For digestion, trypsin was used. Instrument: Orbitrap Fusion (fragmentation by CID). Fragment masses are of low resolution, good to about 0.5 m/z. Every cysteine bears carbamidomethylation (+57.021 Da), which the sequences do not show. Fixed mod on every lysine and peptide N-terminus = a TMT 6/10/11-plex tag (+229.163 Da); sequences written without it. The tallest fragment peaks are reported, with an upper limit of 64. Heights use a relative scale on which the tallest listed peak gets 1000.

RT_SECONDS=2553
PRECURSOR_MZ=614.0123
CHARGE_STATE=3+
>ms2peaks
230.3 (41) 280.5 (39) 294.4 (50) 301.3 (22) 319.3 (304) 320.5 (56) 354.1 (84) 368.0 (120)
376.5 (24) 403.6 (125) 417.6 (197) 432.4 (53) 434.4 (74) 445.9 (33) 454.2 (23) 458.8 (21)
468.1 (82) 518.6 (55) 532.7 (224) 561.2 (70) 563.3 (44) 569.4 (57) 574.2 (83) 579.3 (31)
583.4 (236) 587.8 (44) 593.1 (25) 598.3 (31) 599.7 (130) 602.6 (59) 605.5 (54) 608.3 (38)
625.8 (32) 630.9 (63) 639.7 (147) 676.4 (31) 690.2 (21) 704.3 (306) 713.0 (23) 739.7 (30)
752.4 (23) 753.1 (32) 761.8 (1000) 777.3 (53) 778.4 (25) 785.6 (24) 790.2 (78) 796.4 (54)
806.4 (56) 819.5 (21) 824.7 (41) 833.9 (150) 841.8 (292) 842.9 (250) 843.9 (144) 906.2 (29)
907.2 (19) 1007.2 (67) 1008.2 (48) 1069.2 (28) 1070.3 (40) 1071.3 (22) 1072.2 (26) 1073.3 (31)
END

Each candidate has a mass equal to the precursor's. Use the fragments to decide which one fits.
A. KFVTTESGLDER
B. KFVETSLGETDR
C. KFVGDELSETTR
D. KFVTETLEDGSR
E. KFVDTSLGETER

Best fit: D

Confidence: secure
Ions assigned: 301.3 = y3-H2O, 319.3 = y3, 368.0 = b2++, 417.6 = b3++, 434.4 = y4, 468.1 = b4++, 532.7 = b5++, 563.3 = y5, 574.2 = b6-H2O++, 639.7 = b7++, 676.4 = y6, 704.3 = b8++, 761.8 = b9++, 790.2 = b10++, 833.9 = b11++ or b3